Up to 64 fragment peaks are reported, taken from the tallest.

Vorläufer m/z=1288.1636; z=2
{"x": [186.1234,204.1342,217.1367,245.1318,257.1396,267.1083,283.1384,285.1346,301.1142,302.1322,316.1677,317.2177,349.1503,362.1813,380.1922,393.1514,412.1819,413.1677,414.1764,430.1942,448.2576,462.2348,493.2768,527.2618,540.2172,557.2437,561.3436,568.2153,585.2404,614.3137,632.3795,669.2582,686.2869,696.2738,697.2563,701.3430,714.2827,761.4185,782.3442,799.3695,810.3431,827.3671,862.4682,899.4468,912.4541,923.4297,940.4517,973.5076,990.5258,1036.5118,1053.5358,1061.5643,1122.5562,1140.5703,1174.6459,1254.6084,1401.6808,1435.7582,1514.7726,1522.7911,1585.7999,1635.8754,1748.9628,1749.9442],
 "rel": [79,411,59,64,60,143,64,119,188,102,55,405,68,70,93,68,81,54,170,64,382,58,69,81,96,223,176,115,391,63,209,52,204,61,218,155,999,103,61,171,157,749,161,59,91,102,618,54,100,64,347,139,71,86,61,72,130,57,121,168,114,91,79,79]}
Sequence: NGEFHEILLSNFLAQTEALMLGK
Match confidence: firm, 99%
Competing matches: n/a
Mods: none
Molecular formula: C116H183N29O35S
Bonds covered: 18 of 22
Protein: Glucose-6-phosphate isomerase (PGI, A7LKP5)
Precursor neutral mass: 2574.313 Da
Order taken from the database: N1-E3, F4-H5, G22-K23
Peak annotations: 204.1342: y2, 317.2177: y3, 448.2576: y4, 561.3436: y5, 632.3795: y6, 761.4185: y7, 862.4682: y8, 990.5258: y9, 1061.5643: y10, 1174.6459: y11, 1435.7582: y13, 1522.7911: y14, 1635.8754: y15, 1748.9628: y16, 301.1142: b3, 585.2404: b5, 714.2827: b6, 827.3671: b7, 940.4517: b8, 1053.5358: b9, 1140.5703: b10, 1254.6084: b11, 1401.6808: b12, 701.3430: b12^2, 1514.7726: b13, 1585.7999: b14, 186.1234: y2-H2O, 973.5076: y9-NH3, 568.2153: b5-NH3, 696.2738: b6-H2O, 697.2563: b6-NH3, 810.3431: b7-NH3, 923.4297: b8-NH3, 1036.5118: b9-NH3, 1122.5562: b10-H2O, 899.4468: b16-NH3^2, 557.2437: a5, 686.2869: a6, 799.3695: a7, 912.4541: a8, 217.1367: int. LM-CO, 245.1318: int. LM, 257.1396: int. FH-CO, 267.1083: int. HE, 285.1346: int. FH, 302.1322: int. TEA, 316.1677: int. ALM, 349.1503: int. SNF, 362.1813: int. HEI-H2O, 380.1922: int. HEI, 414.1764: int. EFH, 430.1942: int. AQTE, 462.2348: int. LSNF, 493.2768: int. HEIL, 527.2618: int. FHEI

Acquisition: Sample species: Echinococcus multilocularis. Recorded for this sample: material: metacestode vesicle tissue; method: nanoLC C18, Q Exactive, data-dependent label-free. enzyme=trypsin. Fragment ions were generated by HCD.